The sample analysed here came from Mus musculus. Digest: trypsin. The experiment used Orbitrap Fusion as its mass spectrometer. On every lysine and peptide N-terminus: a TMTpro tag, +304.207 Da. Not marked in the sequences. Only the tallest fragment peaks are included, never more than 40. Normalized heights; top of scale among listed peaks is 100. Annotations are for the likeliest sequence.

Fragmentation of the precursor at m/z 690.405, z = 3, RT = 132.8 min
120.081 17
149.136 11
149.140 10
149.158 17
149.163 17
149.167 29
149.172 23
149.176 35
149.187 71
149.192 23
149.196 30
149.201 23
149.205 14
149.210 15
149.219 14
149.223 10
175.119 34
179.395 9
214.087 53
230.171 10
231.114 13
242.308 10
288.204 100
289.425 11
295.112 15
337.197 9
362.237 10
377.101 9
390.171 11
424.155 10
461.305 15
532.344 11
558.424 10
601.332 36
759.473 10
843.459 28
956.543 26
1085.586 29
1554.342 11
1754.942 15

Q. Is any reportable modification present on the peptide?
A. No, nothing to report.

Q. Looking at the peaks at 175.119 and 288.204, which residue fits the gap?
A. The spacing comes out at 113.085. That corresponds to leucine or isoleucine (L/I), residue mass 113.084.

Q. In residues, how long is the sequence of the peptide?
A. Residues: 13.

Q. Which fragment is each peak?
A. Imm-F = 120.081; y1 = 175.119; y2 = 288.204; b1 = 362.237; b2 = 461.305; b3 = 532.344; b5 = 759.473

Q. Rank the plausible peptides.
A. {"GVAINFVKNDDIR": "confident"}